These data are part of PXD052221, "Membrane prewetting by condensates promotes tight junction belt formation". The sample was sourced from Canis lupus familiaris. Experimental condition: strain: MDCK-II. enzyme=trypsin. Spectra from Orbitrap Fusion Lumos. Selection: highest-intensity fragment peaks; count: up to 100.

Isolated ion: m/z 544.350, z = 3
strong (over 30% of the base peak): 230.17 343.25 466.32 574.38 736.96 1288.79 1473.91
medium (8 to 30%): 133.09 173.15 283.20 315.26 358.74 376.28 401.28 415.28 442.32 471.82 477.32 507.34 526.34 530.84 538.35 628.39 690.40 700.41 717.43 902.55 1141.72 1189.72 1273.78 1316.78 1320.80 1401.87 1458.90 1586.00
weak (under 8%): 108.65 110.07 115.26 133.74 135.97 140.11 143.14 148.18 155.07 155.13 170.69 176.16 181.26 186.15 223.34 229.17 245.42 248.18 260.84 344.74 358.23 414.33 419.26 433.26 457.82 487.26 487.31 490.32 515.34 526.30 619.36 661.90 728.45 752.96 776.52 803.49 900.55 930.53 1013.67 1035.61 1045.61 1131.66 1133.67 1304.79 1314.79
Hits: {"[TMT6plex]-LVEEK[TMT6plex]PTK[TMT6plex]": 0.99}
PTMs: a TMT 6/10/11-plex tag on the N-terminus, a TMT 6/10/11-plex tag on K5 and a TMT 6/10/11-plex tag on K8 | Molecular formula: C66[13C]12H134N13[15N]3O20 | Bond coverage: 7 of 7 | Protein match: Tripeptidyl-peptidase 2 (TPP2, A0A8C0TQ75) | Taxon: Canis lupus | Residues whose order the peaks leave open: none
Peaks accounted for:
- 230.17: intact tag
- 574.38: y3
- 343.25: b1
- 1288.79: y7
- 466.32: y4++
- 376.28: y1
- 700.41: b4
- 1189.72: y6
- 530.84: y5++
- 442.32: b2
- 315.26: a1
- 538.35: precursor-H2O+++
- 628.39: b7++
- 477.32: y2
- 414.33: a2